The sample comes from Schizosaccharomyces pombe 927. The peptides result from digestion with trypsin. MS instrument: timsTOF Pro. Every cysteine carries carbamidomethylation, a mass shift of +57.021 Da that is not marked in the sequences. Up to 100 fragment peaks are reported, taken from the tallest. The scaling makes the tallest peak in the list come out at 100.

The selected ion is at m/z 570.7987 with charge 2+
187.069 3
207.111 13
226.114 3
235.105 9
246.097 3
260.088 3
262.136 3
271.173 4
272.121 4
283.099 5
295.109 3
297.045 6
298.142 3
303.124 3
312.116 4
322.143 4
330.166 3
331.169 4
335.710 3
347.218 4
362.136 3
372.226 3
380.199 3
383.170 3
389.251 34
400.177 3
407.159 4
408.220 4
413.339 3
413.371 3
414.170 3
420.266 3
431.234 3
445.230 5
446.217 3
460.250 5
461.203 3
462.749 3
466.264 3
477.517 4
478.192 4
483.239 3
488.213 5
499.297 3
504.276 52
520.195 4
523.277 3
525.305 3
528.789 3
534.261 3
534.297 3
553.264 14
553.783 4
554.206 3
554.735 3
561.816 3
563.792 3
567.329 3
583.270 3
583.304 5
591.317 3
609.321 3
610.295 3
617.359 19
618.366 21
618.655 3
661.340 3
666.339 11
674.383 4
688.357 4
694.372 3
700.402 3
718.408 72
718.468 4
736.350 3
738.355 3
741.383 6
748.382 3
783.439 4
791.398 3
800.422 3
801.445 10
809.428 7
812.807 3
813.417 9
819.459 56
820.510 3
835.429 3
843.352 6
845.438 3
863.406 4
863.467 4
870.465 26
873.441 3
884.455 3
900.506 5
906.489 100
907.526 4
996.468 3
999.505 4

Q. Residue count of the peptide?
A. 10 residues in total.

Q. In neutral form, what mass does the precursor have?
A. The neutral mass is 1139.583 Da, from (m/z − 1.00728) × 2.

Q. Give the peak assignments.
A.
y3 +TLR: 389.251
y4 +D: 504.276
y5 +L: 617.359
y6 +T: 718.408
y7 +T: 819.459
y8 +S: 906.489
b2 +SF: 235.105
b3 +S: 322.143
y2-NH3: 271.173
y3-NH3: 372.226
y6-H2O: 700.402
y7-H2O: 801.445
y8-NH3 2+: 445.230
a2: 207.111
int. TLD: 330.166

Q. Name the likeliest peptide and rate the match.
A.
1) SFSTTLDTLR	almost certain, 99%

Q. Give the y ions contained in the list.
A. y3, y4, y5, y6, y7 and y8.